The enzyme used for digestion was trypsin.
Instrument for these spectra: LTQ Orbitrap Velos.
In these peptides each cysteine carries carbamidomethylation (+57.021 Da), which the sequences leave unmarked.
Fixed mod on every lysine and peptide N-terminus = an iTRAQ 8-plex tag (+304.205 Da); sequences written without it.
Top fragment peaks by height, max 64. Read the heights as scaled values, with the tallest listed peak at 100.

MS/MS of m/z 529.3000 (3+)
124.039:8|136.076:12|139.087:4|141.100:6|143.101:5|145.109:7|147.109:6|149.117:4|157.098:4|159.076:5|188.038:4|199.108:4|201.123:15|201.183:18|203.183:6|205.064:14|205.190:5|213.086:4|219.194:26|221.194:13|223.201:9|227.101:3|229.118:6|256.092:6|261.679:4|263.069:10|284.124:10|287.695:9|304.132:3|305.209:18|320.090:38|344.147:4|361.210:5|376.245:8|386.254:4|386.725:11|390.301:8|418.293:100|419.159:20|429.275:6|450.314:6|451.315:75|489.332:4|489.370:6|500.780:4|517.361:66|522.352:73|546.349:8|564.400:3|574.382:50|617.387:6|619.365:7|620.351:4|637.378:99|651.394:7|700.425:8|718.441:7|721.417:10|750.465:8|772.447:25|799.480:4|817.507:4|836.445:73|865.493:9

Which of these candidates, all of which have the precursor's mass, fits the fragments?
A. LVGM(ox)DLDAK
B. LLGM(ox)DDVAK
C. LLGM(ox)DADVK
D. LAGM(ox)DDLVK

Candidate A, LVGM(ox)DLDAK. Matches (b and y ions) = 11 for A, 4 for B, 2 for C and 4 for D.

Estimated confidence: strong
Ion assignments: 157.098: internal VG, 201.123: internal DL-CO, 205.064: internal GM(ox), 229.118: internal DL, 261.679: y2++, 263.069: internal M(ox)D, 304.132: internal VGM(ox), 305.209: cleaved tag, 320.090: internal GM(ox)D, 390.301: a1, 418.293: b1, 419.159: internal VGM(ox)D, 451.315: y1, 489.370: a2, 517.361: b2, 522.352: y2, 574.382: b3, 619.365: y3-H2O, 620.351: y3-NH3, 637.378: y3, 721.417: b4, 750.465: y4, 772.447: b5-CH4SO, 836.445: b5, 865.493: y5